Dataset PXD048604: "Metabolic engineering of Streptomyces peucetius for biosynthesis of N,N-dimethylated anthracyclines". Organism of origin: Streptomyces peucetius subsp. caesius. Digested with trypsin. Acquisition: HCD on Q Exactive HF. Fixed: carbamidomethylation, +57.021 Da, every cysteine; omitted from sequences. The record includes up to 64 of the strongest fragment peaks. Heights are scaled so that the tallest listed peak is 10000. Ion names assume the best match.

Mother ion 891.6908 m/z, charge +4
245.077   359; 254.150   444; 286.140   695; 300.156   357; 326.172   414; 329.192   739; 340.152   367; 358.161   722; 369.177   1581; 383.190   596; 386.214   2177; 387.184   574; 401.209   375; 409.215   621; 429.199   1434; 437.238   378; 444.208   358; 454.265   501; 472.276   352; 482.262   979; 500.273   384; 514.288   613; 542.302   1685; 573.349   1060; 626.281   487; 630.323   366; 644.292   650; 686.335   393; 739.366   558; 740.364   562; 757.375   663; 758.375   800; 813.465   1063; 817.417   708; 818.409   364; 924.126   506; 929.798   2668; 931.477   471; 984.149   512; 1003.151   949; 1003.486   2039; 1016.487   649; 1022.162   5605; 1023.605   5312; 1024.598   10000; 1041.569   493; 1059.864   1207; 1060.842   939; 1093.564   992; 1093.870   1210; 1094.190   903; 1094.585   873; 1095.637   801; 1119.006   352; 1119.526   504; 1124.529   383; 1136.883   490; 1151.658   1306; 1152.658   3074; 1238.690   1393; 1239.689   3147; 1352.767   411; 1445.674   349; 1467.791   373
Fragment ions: 573.349 y4, 817.417 y6 +ED, 409.215 y6^2, 1119.006 y21^2, 929.798 y26^3, 984.149 y27^3 +Y, 1003.151 y28^3 +G, 1022.162 y29^3 +G, 1059.864 y30^3 +L, 286.140 b3 +GVE, 387.184 b4 +T, 500.273 b5 +L, 369.177 b4-H2O, 482.262 b5-H2O, 472.276 a5, 340.152 internal DEL-H2O, 358.161 internal DEL, 1003.486 y28^3 M+1
Leading candidate: GVETLGGYPVVVRPSFTMGGAGSGFAHDEDELRR
Est. probability: 90%
Competing matches: nothing close
Modifications: none
Molecular formula: C155H239N45O50S
Calculated mass: 3562.7263 Da
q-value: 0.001
Looks chimeric with: ALEDLSGAPISAIGVGPGR (2+, m/z 890.49): 329.192 y3, 386.214 y4, 429.199 b4, 542.302 y6, 686.335 b7, 757.375 b8, 813.465 y9, 1151.658 y13, 1238.690 y14